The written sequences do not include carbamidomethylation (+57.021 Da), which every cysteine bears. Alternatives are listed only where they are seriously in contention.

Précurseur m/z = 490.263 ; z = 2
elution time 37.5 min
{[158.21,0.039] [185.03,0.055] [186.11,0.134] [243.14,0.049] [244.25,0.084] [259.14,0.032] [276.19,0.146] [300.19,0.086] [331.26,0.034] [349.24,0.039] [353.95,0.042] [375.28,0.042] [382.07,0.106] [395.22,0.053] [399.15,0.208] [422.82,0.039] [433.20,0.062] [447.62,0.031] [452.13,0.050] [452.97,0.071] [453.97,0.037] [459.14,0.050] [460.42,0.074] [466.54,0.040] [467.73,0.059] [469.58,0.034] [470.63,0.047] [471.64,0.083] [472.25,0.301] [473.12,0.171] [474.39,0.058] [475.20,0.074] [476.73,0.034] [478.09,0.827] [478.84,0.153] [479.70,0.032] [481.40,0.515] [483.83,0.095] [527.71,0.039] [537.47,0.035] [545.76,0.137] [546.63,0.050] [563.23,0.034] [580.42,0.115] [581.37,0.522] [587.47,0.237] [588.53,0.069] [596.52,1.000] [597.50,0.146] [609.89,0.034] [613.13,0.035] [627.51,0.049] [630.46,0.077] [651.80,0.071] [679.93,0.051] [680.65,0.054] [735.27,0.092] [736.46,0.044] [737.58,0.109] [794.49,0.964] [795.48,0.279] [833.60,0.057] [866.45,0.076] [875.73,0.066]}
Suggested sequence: NAGGVGELEK(+6)
Match confidence: confident, 99%
Mods: a heavy SILAC label on K10
Calculated mass: 978.5078 Da
Taxon: Saccharomyces cerevisiae
Order not shown by the fragments: N1-A2, G6-E7, L8-K10
Assigned peaks:
395.22  y3
581.37  y5
737.58  y7
794.49  y8
186.11  b2
243.14  b3
300.19  b4
399.15  b5
158.21  a2
481.40  precursor-H2O++
795.48  y8 M+1

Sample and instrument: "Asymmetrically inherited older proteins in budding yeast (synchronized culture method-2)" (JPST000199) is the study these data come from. The sample under study is from Saccharomyces cerevisiae. The study seeks yeast proteins whose older copies are preferentially retained by mother cells at division, which may contribute to replicative aging. Virgin G1 cells were grown through one synchronized cycle while newly synthesized proteins were labelled with stable-isotope amino acids; mother and daughter cells were then separated and their proteomes analysed in three datasets, each fractionated. Experimental condition: run type: fraction series; material: mother cells; time: one synchronized cell cycle from virgin G1 cells; fraction: 4. Proteolytic enzyme: trypsin. Instrument = LTQ Orbitrap. Fragment tolerance: 0.5 m/z.